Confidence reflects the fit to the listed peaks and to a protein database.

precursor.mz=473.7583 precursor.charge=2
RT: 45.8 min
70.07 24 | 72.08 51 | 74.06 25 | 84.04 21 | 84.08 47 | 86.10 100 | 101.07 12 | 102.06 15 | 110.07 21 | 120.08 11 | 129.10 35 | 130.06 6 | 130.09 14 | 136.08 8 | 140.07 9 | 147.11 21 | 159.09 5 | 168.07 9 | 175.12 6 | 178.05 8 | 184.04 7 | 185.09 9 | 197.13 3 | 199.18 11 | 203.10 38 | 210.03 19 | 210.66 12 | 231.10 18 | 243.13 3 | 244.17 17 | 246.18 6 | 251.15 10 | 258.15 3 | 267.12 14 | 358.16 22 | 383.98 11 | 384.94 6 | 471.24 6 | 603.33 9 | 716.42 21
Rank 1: TELEDLVK
Probability: 98%
Chemical formula: C41H71N9O16; Calculated mass: 945.5019 Da; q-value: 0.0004; Taxon: Homo sapiens; Observed mass: 945.502 Da; Stretches of unproven order: T1-E2, E4-L6
Assigned peaks: 72.08 [imm(V)], 74.06 [a1], 84.04 [imm(E-H2O)], 84.08 [imm(K-NH3)], 86.10 [imm(L/I)], 102.06 [imm(E)], 129.10 [y1-H2O], 130.09 [y1-NH3], 147.11 [y1], 203.10 [a2], 231.10 [b2], 243.13 [EL internal], 246.18 [y2], 358.16 [LED internal], 471.24 [LEDL internal], 603.33 [y5], 716.42 [y6]

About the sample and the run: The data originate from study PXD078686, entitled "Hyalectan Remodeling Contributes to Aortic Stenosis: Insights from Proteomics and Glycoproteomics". Sampled organism(s): Homo sapiens. Recorded for this sample: material: aortic valve leaflet; extract: 4 M guanidine hydrochloride extract (core matrisome), deglycosylated. Protein cleavage by trypsin. Tandem mass spectra were obtained on Q Exactive HF by means of HCD fragmentation.